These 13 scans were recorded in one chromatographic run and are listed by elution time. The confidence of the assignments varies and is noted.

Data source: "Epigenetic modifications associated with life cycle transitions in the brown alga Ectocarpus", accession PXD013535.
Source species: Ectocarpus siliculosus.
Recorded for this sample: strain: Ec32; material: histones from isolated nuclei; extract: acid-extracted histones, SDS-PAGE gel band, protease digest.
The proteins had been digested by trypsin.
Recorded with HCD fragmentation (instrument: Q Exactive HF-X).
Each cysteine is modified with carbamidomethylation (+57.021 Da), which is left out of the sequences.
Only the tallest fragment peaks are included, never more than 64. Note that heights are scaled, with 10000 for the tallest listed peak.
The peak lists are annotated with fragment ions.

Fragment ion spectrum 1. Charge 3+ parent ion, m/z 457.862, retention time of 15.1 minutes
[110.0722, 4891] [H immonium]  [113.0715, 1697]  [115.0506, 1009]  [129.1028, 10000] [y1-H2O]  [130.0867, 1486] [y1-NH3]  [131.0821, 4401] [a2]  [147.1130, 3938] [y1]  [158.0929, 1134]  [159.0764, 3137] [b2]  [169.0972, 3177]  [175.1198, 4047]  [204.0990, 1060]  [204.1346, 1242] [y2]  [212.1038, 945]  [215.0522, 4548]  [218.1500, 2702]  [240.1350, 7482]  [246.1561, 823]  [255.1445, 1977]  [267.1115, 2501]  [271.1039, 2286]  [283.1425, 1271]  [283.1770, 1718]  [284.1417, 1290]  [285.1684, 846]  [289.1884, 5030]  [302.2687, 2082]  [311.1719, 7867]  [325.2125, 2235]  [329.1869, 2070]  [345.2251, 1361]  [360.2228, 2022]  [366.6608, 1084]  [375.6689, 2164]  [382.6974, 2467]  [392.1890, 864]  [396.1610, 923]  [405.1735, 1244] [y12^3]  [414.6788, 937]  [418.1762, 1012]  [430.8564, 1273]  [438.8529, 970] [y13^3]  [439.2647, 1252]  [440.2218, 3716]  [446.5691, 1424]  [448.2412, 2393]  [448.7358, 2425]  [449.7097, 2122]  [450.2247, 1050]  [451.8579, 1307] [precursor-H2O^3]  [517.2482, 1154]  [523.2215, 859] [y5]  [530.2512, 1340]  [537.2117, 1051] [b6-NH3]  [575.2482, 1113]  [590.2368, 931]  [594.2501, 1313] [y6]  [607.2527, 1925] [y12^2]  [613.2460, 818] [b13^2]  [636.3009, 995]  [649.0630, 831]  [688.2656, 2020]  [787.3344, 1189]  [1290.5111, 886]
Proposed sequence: GTGNHSSHADGM(+15.99)GK (prob. 70%)

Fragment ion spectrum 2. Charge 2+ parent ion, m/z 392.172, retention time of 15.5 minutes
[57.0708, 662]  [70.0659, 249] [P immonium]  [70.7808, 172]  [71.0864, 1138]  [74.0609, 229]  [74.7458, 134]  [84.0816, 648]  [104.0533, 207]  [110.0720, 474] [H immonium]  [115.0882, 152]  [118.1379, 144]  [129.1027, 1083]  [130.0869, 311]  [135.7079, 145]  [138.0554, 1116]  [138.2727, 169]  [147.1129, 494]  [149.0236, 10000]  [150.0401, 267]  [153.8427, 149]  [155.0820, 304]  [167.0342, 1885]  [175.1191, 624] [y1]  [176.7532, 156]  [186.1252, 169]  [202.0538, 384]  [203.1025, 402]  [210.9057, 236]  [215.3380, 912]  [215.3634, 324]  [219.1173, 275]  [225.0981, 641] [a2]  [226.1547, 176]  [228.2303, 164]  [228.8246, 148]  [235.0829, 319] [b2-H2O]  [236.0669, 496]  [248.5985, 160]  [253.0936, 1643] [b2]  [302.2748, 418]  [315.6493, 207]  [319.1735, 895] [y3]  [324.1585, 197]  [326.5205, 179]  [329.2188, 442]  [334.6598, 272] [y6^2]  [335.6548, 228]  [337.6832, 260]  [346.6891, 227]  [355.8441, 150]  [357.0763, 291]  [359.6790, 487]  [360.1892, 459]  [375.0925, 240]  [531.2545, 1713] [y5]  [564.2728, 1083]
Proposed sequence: DHPDSGR (prob. 70%)

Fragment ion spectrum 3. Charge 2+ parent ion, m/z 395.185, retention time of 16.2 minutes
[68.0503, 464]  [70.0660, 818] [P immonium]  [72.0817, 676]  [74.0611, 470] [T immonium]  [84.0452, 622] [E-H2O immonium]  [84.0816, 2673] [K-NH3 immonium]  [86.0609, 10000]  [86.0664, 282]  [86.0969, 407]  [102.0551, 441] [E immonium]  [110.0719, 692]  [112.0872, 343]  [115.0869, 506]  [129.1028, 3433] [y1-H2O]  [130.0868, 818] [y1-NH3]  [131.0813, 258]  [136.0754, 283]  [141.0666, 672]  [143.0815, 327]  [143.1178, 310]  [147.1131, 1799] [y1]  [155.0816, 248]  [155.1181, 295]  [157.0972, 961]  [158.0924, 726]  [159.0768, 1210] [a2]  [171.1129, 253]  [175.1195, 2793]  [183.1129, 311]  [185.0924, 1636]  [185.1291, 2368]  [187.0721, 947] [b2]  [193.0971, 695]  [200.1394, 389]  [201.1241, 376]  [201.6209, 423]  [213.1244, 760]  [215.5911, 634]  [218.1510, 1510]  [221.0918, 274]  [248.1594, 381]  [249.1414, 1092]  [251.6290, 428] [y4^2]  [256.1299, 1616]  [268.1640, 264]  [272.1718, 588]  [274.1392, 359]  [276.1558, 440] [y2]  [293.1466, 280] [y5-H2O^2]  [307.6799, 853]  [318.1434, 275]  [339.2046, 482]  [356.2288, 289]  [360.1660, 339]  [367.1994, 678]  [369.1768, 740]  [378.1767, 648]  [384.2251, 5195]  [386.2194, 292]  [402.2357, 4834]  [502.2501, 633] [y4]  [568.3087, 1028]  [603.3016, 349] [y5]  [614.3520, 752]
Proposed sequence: GETPEEK (prob. 35%)

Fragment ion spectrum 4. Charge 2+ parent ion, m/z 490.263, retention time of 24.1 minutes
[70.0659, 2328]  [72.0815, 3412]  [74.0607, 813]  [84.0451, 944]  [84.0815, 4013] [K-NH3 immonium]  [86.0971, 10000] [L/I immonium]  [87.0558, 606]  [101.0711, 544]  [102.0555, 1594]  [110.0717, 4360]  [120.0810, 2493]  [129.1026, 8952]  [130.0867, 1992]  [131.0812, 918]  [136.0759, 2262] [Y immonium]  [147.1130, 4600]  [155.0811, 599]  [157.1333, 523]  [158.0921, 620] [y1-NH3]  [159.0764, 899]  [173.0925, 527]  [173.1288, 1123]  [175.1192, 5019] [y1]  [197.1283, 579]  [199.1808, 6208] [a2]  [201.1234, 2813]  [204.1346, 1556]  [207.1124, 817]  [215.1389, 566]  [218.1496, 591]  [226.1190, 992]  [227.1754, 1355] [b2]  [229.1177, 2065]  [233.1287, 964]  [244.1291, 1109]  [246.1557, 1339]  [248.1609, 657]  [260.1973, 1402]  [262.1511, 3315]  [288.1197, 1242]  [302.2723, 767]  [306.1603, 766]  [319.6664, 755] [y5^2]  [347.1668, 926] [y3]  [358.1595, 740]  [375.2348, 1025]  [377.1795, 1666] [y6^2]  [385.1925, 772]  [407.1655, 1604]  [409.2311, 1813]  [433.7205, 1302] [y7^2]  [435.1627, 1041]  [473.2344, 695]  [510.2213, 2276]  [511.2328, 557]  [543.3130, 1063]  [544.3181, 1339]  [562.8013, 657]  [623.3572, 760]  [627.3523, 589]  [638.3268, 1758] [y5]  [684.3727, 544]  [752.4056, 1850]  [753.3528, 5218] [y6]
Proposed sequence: LIDKYGDR (prob. 95%)
Intensity explained: 35% | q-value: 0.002 | Source protein: EF-hand domain-containing protein (Esi_0112_0084, D8LD19)

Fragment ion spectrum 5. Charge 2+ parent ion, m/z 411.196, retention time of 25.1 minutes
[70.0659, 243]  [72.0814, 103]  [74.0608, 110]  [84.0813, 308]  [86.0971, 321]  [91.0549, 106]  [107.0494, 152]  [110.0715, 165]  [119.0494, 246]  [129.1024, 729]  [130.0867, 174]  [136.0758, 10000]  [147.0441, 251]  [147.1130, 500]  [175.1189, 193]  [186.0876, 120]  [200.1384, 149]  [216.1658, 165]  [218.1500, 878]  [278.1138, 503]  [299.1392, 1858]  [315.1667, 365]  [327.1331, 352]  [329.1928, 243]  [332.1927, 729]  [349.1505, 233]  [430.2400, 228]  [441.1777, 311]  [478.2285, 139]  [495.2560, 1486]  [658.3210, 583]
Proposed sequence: none found

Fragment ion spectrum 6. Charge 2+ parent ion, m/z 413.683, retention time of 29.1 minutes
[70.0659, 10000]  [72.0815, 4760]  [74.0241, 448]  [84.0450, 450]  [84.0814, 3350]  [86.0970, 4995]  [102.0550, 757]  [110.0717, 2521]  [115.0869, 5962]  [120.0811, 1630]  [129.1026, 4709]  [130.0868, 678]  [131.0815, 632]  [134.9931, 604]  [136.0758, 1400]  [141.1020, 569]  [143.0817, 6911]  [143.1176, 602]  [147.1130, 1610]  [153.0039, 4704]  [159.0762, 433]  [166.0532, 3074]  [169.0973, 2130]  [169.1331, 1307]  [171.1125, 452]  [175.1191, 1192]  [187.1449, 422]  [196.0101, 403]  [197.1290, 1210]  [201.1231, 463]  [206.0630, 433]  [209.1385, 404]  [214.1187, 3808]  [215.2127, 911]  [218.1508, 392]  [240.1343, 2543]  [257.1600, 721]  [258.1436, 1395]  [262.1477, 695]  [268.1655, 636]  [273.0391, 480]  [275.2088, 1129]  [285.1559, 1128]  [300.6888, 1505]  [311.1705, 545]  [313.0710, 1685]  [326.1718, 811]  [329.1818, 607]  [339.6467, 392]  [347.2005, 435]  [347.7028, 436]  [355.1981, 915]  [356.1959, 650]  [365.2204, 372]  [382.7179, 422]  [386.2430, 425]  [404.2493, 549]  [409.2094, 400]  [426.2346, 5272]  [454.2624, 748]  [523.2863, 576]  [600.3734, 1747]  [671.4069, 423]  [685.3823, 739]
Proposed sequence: no confident match
Seems to contain ions of: KEPAPVAAAAAAPVEKK [z=4] - 147.1130 y1, 258.1436 b2, 275.2088 y2, 355.1981 b3, 404.2493 y3, 426.2346 b4, 523.2863 b5, 600.3734 y5, 671.4069 y6

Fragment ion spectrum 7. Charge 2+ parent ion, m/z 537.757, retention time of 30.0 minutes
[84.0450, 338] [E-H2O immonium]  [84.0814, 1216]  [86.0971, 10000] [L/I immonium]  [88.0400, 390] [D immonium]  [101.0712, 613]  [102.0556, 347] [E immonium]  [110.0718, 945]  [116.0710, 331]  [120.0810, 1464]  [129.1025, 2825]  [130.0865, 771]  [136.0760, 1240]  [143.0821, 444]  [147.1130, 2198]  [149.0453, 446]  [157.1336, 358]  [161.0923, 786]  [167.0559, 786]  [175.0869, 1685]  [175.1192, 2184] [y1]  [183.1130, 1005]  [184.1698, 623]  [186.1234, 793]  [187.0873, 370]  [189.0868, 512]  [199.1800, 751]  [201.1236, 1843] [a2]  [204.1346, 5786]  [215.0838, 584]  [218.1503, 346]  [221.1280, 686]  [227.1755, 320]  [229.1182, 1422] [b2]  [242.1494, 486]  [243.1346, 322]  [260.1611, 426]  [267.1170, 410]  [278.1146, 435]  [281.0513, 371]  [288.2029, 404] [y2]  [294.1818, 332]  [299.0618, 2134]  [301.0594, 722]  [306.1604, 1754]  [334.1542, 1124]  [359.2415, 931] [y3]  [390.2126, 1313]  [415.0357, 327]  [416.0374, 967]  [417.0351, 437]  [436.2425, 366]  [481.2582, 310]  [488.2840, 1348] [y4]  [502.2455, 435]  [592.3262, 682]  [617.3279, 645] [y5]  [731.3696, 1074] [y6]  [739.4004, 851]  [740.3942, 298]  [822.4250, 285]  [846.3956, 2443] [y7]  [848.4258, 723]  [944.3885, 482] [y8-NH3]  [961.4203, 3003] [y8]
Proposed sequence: IDDNEEAIR (prob. 99%)
Intensity explained: 38% | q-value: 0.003 | Source protein: UMP-CMP kinase (Esi_0064_0085, D8LRC1)

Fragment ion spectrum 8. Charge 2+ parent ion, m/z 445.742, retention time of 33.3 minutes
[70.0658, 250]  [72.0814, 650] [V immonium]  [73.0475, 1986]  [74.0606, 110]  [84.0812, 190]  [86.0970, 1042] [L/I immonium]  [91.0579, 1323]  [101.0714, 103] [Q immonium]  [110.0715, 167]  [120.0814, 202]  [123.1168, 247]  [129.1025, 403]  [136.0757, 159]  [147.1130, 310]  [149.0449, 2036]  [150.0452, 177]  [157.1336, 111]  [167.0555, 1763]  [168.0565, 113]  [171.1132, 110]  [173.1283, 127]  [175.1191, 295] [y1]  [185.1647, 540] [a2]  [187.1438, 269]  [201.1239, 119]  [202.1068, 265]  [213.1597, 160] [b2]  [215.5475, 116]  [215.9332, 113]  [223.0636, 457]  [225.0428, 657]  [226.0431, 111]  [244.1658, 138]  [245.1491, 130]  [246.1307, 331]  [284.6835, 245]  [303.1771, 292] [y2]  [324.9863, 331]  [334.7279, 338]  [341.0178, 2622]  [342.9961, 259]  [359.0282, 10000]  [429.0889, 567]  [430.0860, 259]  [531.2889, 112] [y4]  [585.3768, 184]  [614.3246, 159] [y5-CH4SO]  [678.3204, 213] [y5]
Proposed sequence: VIM(+15.99)LDQR (prob. 50%)

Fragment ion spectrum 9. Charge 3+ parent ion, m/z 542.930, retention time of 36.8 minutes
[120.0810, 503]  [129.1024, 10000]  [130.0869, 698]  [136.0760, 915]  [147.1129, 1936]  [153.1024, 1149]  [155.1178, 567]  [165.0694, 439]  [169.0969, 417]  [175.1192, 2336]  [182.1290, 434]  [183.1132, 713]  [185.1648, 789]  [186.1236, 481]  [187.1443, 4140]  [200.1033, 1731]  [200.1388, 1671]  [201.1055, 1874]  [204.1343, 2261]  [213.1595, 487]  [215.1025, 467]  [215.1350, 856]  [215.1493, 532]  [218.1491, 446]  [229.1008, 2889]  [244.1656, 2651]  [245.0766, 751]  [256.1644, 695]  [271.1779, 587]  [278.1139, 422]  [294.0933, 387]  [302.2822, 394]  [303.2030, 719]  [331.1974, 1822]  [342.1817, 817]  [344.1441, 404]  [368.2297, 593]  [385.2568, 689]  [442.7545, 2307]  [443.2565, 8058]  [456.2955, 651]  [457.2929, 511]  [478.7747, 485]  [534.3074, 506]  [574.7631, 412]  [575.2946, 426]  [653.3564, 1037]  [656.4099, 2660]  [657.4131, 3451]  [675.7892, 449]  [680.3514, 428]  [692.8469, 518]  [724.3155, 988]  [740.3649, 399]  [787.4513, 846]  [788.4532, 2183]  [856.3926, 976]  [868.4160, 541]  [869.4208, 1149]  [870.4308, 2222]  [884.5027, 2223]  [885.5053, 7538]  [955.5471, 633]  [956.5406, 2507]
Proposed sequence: no peptide assigned
Seems to contain ions of: KAPMLSAPLR [z=2] - 175.1192 y1, 200.1388 b2, 385.2568 y3, 456.2955 y4, 656.4099 y6, 787.4513 y7, 884.5027 y8

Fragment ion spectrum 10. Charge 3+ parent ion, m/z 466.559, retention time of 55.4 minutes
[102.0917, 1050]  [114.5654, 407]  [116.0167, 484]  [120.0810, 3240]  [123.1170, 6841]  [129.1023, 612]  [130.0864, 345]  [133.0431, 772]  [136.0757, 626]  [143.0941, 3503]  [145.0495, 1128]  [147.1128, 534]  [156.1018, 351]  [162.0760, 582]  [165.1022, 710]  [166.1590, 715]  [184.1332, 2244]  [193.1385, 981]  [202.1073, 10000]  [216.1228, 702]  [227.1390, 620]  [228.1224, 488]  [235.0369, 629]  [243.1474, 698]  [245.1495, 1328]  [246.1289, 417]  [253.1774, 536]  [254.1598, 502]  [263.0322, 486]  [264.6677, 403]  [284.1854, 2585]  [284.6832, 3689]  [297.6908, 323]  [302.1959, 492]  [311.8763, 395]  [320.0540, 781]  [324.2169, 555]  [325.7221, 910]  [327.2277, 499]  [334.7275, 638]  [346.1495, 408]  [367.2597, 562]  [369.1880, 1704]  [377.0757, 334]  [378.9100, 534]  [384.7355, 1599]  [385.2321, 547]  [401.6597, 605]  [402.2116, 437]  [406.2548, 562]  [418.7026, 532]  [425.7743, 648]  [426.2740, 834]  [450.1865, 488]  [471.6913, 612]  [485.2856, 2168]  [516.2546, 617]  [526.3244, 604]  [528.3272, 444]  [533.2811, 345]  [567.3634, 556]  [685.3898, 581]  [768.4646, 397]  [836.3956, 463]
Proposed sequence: unknown

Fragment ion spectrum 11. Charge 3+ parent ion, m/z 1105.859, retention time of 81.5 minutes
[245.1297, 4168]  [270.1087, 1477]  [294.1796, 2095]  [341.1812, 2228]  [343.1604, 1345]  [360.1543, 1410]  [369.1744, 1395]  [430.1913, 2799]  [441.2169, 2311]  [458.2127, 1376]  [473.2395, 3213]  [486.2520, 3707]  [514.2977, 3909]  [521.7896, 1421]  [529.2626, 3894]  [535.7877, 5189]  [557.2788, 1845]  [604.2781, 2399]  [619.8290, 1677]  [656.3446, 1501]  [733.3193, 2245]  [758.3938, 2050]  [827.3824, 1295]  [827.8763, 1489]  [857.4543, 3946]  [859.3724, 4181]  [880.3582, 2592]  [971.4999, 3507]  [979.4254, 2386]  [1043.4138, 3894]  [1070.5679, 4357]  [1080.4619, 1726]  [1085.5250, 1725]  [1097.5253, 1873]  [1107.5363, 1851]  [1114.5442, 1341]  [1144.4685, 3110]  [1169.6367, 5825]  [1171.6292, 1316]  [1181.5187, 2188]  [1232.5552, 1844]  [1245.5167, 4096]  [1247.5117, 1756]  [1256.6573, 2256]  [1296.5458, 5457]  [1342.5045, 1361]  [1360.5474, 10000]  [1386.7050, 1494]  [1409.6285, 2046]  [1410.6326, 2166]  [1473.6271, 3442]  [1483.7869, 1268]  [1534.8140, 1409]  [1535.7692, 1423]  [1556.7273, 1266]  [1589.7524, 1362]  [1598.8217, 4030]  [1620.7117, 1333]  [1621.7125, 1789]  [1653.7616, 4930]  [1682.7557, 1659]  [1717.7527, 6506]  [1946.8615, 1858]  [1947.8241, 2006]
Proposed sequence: no peptide assigned

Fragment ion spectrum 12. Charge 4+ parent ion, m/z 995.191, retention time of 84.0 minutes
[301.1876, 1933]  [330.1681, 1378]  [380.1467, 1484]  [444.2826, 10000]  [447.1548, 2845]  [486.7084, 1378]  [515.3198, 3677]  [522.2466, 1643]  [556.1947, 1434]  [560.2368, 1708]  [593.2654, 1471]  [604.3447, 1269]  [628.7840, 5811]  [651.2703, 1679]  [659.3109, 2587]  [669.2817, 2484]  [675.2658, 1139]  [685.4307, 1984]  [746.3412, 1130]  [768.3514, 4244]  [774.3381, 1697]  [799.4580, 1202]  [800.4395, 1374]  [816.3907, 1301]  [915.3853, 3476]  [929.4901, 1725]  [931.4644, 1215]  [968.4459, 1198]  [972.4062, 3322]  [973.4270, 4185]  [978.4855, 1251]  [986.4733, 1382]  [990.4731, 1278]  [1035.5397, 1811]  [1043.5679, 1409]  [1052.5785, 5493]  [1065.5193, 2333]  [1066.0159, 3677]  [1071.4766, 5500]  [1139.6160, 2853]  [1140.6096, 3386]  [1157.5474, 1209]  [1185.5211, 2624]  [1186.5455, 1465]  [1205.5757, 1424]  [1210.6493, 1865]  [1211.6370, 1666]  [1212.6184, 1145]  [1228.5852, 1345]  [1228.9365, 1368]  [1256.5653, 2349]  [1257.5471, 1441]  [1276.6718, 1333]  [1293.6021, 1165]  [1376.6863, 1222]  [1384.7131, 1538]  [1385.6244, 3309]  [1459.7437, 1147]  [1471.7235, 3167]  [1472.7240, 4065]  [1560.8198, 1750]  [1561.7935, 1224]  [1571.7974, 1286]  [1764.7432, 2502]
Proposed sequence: none found

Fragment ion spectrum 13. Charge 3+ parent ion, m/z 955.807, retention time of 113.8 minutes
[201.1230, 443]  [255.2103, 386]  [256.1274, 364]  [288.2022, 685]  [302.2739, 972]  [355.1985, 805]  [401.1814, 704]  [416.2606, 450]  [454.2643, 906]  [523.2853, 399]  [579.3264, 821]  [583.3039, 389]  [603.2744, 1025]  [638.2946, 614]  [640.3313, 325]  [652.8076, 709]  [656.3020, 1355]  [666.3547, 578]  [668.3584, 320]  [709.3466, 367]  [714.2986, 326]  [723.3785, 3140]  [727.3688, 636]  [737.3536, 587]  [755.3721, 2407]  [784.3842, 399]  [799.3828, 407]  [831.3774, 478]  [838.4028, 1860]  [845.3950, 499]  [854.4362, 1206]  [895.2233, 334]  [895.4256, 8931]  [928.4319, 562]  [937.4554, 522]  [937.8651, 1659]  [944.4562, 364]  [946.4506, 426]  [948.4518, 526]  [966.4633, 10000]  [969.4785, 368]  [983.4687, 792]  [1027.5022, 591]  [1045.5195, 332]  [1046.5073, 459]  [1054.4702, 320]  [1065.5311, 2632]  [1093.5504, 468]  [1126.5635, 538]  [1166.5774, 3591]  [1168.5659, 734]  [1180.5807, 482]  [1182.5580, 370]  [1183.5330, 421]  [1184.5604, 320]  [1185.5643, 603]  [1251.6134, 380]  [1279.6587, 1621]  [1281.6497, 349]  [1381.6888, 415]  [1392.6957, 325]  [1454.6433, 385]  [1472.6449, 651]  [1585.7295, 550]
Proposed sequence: not identified
Seems to contain ions of: VDWPSAVVEGGSSGSGLLTVAGDGSYQLR [z=3] - 288.2022 y2, 401.1814 b3, 416.2606 y3, 579.3264 y4, 656.3020 b6, 666.3547 y5, 723.3785 y6, 755.3721 b7, 838.4028 y7, 854.4362 b8, 895.4256 y8, 966.4633 y9, 1065.5311 y10, 1166.5774 y11, 1184.5604 b12, 1279.6587 y12